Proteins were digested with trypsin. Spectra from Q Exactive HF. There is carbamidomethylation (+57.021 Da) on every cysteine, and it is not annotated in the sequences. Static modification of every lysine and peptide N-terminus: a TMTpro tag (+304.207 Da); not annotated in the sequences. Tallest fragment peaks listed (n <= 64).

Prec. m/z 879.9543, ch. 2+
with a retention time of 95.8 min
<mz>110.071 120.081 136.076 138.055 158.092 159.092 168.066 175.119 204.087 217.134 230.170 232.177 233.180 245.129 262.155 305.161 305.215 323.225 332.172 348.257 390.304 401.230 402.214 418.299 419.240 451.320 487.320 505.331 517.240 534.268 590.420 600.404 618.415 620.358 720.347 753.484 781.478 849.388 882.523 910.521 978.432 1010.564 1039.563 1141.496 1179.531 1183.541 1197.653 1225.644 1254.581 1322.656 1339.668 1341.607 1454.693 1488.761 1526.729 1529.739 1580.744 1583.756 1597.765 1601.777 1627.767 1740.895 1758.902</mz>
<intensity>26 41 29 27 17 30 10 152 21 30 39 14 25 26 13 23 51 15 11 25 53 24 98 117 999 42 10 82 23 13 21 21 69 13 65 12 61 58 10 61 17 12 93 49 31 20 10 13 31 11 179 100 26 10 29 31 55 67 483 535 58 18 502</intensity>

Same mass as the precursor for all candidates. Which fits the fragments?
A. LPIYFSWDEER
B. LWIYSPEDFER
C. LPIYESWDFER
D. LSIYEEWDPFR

The answer is LSIYEEWDPFR, option D.

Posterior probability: 0.99
Assigned peaks: 120.081 [Imm-F]; 136.076 [Imm-Y]; 158.092 [y1-NH3]; 159.092 [Imm-W]; 175.119 [y1]; 217.134 [PF-CO internal]; 245.129 [PF internal]; 305.161 [y2-NH3]; 305.215 [tag ion]; 390.304 [a1]; 401.230 [y3-H2O]; 402.214 [y3-NH3]; 418.299 [b1]; 419.240 [y3]; 487.320 [b2-H2O]; 505.331 [b2]; 517.240 [y4-NH3]; 534.268 [y4]; 590.420 [a3]; 600.404 [b3-H2O]; 618.415 [b3]; 720.347 [y5]; 753.484 [a4]; 781.478 [b4]; 849.388 [y6]; 882.523 [a5]; 910.521 [b5]; 978.432 [y7]; 1039.563 [b6]; 1141.496 [y8]; 1197.653 [a7]; 1225.644 [b7]; 1254.581 [y9]; 1322.656 [b8-H2O]; 1341.607 [y10]; 1758.902 [precursor]